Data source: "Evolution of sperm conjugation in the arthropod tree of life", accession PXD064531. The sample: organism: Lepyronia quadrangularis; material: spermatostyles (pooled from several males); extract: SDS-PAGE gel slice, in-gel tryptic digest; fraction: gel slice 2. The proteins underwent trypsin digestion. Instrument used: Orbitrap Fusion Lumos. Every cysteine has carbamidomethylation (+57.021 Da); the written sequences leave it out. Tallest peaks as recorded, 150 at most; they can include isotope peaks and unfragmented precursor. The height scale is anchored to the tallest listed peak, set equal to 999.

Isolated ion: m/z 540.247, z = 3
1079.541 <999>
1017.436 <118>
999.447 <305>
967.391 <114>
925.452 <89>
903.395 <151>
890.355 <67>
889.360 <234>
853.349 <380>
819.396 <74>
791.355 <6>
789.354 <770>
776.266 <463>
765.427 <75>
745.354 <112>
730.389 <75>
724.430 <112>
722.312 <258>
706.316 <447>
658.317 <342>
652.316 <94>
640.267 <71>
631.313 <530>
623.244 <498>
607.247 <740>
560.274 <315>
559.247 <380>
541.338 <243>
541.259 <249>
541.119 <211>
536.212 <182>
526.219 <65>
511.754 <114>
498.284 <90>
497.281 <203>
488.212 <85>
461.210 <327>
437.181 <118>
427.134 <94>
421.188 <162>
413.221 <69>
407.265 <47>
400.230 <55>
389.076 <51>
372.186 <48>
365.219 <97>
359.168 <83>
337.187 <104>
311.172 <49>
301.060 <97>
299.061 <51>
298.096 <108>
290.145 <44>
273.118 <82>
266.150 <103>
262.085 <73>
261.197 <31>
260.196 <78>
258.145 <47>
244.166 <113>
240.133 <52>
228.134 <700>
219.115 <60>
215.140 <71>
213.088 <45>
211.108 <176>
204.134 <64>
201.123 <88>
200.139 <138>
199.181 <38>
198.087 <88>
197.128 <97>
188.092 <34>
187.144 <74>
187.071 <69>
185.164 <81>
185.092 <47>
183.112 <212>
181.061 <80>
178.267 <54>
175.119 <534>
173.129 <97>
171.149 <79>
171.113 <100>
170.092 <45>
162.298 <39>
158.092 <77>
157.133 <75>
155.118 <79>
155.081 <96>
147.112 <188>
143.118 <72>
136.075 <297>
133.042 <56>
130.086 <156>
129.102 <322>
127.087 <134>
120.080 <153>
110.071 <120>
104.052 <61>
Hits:
1. CHEYGELVAVGNDR | 99%
Backbone bonds with an ion: 9 of 13; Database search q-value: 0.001; Source protein: Dynein intermediate chain 3, ciliary (g.16401, A0A1B6H019)
Identified fragments:
110.071 Imm-H
133.042 a_1
136.075 Imm-Y
158.092 y_1-NH3
175.119 y_1
228.134 internal AVG
273.118 y_2-NH3
290.145 y_2
298.096 b_2
427.134 b_3
461.210 y_4
560.274 y_5
631.313 y_6
652.316 y_12-H2O++
730.389 y_7
776.266 b_6
889.360 b_7
890.355 b_7 M+1